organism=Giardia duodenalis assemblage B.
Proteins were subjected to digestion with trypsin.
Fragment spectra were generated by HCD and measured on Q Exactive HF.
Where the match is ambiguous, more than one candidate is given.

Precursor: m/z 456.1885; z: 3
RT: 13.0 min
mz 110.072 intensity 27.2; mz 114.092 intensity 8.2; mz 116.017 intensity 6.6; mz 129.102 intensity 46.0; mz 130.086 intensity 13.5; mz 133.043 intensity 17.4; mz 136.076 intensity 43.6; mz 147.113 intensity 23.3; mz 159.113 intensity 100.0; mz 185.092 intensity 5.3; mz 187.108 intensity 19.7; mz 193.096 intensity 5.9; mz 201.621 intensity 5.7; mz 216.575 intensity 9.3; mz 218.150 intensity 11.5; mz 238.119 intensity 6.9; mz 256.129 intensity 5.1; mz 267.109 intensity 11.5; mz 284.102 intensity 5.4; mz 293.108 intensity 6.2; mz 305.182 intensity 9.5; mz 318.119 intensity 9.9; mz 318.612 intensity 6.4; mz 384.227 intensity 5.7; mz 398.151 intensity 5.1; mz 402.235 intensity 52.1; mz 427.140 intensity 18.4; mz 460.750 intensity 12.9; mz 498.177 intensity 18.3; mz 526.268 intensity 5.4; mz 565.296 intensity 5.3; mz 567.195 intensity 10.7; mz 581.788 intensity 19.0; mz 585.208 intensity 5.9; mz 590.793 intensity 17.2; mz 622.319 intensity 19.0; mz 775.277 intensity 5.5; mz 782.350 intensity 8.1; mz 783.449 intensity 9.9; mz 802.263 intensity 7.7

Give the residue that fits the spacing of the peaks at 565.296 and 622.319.
The separation is 57.023, consistent with glycine (G) at residue mass 57.021.

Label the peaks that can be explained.
110.072 is imm(H), 129.102 is y1-H2O+, 130.086 is y1-NH3+, 133.043 is imm(C(cam)), 136.076 is imm(Y), 147.113 is y1+, 185.092 is int PS, 201.621 is y4++, 218.150 is y2+, 238.119 is int PSA-H2O, 256.129 is int PSA, 267.109 is b2+, 284.102 is b5-H2O++, 293.108 is b5++, 305.182 is y3+, 384.227 is y4-H2O+, 402.235 is y4+, 427.140 is b3+, 498.177 is b4+, 565.296 is y5+, 567.195 is b5-H2O+, 585.208 is b5+, 622.319 is y6+, 782.350 is y7+, 802.263 is b7+

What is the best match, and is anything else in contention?
HEC[+57.0215]ASC[+57.0215]GYPSAK
Reliability: firm
Other possibilities: n/a

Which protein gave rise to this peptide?
Ribosomal protein L37 (QR46_1778, A0A132NVX3), residues 63 to 74.

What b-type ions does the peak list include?
b2, b3, b4, b5 and b7.

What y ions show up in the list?
y1, y2, y3, y4, y5, y6 and y7.